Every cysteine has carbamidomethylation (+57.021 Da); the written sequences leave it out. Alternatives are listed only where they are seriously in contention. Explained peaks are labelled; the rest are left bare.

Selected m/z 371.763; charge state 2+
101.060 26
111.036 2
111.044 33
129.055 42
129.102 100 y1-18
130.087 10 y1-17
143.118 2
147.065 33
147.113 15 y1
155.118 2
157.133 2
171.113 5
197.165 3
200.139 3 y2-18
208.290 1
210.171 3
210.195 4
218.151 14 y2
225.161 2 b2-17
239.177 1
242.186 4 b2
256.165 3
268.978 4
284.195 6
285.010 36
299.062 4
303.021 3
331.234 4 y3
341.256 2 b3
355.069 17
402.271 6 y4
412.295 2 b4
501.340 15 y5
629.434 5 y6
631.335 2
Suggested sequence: LKVAIAK, probability 0.99
Elemental formula: C35H67N9O8
Theoretical neutral mass: 741.5113 Da
Source protein: Small ribosomal subunit protein uS8 (rpsH, Q0K633)
Position in protein: 32-38

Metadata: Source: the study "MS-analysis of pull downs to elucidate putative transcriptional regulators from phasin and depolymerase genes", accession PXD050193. Source organism: Cupriavidus necator H16. The sample: strain: Re2058/pCB113 (derived from H16); material: promoter pull-down eluate from crude protein extract; medium: mineral salts medium with canola oil and urea; treatment: promoter DNA pull-down. The digest was prepared with trypsin. The data come from Q Exactive HF. Fragment peaks have been charge-reduced to 1+ wherever their charge could be determined.